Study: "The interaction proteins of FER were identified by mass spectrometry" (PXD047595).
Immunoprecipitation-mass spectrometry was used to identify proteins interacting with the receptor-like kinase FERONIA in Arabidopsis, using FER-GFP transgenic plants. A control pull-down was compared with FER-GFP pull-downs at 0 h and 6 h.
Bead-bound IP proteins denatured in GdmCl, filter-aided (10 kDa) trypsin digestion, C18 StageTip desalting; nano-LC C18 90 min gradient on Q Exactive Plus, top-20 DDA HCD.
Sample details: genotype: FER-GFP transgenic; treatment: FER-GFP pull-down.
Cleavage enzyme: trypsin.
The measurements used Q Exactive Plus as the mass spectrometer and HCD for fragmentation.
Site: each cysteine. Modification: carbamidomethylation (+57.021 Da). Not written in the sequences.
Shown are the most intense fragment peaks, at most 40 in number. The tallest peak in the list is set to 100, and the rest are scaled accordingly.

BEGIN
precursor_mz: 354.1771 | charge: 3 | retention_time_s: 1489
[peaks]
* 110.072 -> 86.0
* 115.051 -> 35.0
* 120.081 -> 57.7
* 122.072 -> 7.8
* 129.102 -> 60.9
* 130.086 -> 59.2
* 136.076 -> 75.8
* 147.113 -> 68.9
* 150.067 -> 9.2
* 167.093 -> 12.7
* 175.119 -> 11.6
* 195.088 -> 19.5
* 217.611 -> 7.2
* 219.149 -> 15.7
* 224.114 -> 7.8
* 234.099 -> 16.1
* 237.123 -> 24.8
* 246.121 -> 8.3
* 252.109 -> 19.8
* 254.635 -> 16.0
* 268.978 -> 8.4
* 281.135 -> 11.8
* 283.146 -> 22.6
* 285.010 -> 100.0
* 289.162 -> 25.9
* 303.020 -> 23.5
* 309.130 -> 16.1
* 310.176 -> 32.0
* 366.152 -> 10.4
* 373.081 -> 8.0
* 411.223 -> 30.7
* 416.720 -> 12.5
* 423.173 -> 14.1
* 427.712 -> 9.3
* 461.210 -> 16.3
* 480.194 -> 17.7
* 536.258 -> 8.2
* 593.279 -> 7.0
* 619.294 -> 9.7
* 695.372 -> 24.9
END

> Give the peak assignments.
110.072  imm(H)
115.051  b2
129.102  y1-H2O
130.086  y1-NH3
136.076  imm(Y)
147.113  y1
167.093  internal-GH-CO
195.088  internal-GH
252.109  internal-GGH
309.130  internal-GGGH
310.176  y2
366.152  b5
411.223  y3
416.720  y8²⁺
423.173  b6
480.194  b7
695.372  y7

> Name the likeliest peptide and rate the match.
GGGGHGGGITYK 0.99

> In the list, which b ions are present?
b2, b5, b6 and b7.

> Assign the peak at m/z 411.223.
The m/z 411.223 peak is y3, meaning the last 3 residues (TYK), charge 1+.

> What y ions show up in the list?
y1, y2, y3, y7 and y8.